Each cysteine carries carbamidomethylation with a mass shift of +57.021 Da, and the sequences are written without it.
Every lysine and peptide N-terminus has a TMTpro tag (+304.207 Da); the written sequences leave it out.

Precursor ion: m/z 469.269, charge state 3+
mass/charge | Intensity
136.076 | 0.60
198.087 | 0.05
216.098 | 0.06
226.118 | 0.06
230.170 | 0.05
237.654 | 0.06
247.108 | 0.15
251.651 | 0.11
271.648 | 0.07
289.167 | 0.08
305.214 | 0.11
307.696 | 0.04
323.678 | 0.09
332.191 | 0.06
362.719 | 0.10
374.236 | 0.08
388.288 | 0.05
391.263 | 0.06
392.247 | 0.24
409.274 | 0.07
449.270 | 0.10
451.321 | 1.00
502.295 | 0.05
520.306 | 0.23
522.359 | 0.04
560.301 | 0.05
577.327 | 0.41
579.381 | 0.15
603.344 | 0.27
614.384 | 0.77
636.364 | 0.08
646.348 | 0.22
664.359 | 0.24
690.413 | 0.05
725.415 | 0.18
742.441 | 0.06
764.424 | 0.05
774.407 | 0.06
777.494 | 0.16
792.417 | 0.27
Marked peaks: 451.321 -> y1 +K, 579.381 -> y2 +Q, 742.441 -> y3 +Y, 392.247 -> b1 +S, 520.306 -> b2 +Q, 577.327 -> b3 +G, 664.359 -> b4 +S, 725.415 -> y3-NH3, 502.295 -> b2-H2O, 560.301 -> b3-NH3, 646.348 -> b4-H2O, 636.364 -> a4, 136.076 -> immonium Y, 305.214 -> tag ion
Candidates, best first:
- SQGSYQK (very high, 99%)
Formula: C49[13C]14H102N12[15N]4O19
Monoisotopic mass: 1404.7858 Da
Matched intensity: 55%
Neutral mass: 1404.785 Da
Order not fixed by the main ion series: none

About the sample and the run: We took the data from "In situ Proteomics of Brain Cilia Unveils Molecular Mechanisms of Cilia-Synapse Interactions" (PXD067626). The sample derives from Mus musculus. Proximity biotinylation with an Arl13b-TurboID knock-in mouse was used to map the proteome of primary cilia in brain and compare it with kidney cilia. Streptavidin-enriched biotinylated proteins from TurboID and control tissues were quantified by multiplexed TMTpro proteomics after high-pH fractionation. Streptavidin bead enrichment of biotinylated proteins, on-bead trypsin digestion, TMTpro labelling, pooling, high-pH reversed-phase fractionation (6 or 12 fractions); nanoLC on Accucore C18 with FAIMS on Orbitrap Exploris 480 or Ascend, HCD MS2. Sample conditions: extract: streptavidin-enriched biotinylated proteins; fraction: fraction 6. Protease: trypsin. The fragments were produced by HCD.